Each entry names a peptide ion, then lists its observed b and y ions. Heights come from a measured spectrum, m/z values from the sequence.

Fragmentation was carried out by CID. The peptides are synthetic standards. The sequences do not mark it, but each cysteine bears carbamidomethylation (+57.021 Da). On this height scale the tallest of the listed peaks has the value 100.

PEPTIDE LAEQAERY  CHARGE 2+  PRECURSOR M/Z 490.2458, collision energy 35
182.08 20 y1
185.13 47 b2
269.63 2 y4++
314.17 24 b3
333.66 1 y5++
338.18 59 y2
398.19 45 y6++
399.71 78 b7++
433.70 10 y7++
442.23 27 b4
467.22 89 y3
513.27 22 b5
538.26 89 y4
642.31 14 b6
666.32 70 y5
795.36 100 y6
798.41 32 b7
866.40 22 y7

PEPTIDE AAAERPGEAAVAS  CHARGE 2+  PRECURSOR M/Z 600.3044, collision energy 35
418.23 1 y5
462.73 10 b10++
499.26 5 b5
512.26 70 b11++
529.27 3 y11++
547.27 2 y6
547.78 100 b12++
564.79 2 y12++
701.35 4 y8
782.38 4 b8
853.42 2 b9
857.45 1 y9
924.45 11 b10
1023.52 13 b11

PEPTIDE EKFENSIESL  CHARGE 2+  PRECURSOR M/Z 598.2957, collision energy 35
219.13 10 y2
348.18 10 y3
368.17 3 b6++
405.21 3 b3
461.26 3 y4
489.23 5 b8++
532.75 100 b9++
533.77 23 y9++
534.26 11 b4
548.29 7 y5
662.34 8 y6
735.33 3 b6
791.38 3 y7
848.41 10 b7
938.45 11 y8
977.46 11 b8
1064.49 7 b9
1066.54 2 y9

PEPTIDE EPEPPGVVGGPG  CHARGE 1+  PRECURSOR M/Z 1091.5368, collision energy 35
386.20 2 y5
542.29 2 y7
639.35 8 y8
706.34 9 b7
736.40 100 y9
805.41 20 b8
862.43 11 b9
865.44 7 y10
919.45 20 b10
962.49 2 y11
1016.50 2 b11

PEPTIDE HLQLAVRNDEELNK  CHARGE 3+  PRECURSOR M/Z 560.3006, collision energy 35
251.15 22 b2
252.14 2 y4++
261.16 4 y2
374.24 6 y3
379.21 2 b3
409.75 2 b7++
466.77 2 b8++
492.29 4 b4
503.28 5 y4
509.25 2 y8++
524.29 15 b9++
588.81 12 b10++
594.30 4 y10++
632.33 9 y5
650.85 16 y11++
653.33 51 b11++
662.40 3 b6
709.87 33 b12++
714.88 100 y12++
747.35 2 y6
766.89 39 b13++
771.42 39 y13++
861.39 2 y7

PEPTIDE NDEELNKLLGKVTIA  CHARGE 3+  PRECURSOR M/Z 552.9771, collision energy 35
203.14 3 y2
230.08 2 b2
351.23 5 y7++
359.12 3 b3
403.26 2 y4
407.77 3 y8++
422.20 11 b7++
471.82 5 y9++
478.74 28 b8++
488.16 4 b4
528.84 4 y10++
531.35 14 y5
535.28 48 b9++
563.79 2 b10++
585.38 6 y11++
588.37 54 y6
601.25 2 b5
627.84 4 b11++
649.91 8 y12++
677.37 8 b12++
701.46 28 y7
714.43 10 y13++
715.29 13 b6
727.90 47 b13++
771.94 8 y14++
784.44 100 b14++
814.54 2 y8
843.38 10 b7
956.47 12 b8
1069.55 3 b9

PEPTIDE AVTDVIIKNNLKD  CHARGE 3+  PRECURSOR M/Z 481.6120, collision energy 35
171.11 6 b2
528.82 3 y9++
586.34 3 y10++
603.31 1 y5
636.86 100 y11++
686.40 3 y12++
731.40 1 y6